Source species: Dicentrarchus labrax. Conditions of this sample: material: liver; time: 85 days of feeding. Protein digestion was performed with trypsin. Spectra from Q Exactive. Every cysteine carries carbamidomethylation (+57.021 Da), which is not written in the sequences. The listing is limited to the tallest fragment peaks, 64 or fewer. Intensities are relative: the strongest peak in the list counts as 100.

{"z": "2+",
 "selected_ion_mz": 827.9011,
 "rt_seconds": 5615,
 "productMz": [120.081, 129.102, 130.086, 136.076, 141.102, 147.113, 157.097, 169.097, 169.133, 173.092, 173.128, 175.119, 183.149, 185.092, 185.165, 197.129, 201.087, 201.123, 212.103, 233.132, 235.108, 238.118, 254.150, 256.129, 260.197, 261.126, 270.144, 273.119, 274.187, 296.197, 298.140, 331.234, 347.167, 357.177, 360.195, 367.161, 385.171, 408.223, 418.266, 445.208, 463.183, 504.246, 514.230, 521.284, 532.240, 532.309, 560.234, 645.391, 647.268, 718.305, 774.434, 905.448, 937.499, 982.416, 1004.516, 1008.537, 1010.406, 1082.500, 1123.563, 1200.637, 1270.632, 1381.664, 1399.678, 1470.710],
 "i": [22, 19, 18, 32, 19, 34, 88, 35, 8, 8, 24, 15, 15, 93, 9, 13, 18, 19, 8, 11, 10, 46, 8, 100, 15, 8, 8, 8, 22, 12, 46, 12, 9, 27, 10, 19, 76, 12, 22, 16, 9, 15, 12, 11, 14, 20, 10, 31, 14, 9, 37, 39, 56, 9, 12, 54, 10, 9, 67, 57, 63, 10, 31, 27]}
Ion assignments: b3 = 256.13; b2 = 185.09; a2 = 157.10; b4 = 385.17; y10 = 1123.56; y11 = 1270.63; y8 = 937.50; y9 = 1008.54; b3-H2O = 238.12; internal PAE = 298.14; y7 = 774.43; internal PA = 169.10; y1 = 147.11; immonium Y = 136.08; y6 = 645.39; y12 = 1399.68; y13 = 1470.71; a4 = 357.18; immonium F = 120.08; y4 = 418.27; y5 = 532.31; y1-H2O = 129.10; internal PA-CO = 141.10; b4-H2O = 367.16; y1-NH3 = 130.09; internal AE = 201.09; internal PAEF = 445.21; y2 = 260.20; a5 = 504.25; b6 = 647.27; b5 = 532.24; b5-H2O = 514.23; y3 = 331.23; b9 = 1010.41; internal PAEFD = 560.23; internal AY = 235.11; y12-H2O = 1381.66; b7 = 718.31; a9 = 982.42; internal AEFD = 463.18; internal AE-CO = 173.09; internal NSA = 273.12
Proposed peptide: SPAEFDAYELNSAIK
Confidence: 99%
Competing matches: -
Molecular formula: C74H111N17O26 | Calculated monoisotopic mass: 1653.7886 Da | Precursor mass error: -0.6 ppm | Bonds covered: 13 of 14 | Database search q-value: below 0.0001
Looks chimeric with: QGGPIPVVPTADFQAR [z=2] - y1 = 175.12; y4 = 521.28; y8 = 905.45; y9 = 1004.52; y11 = 1200.64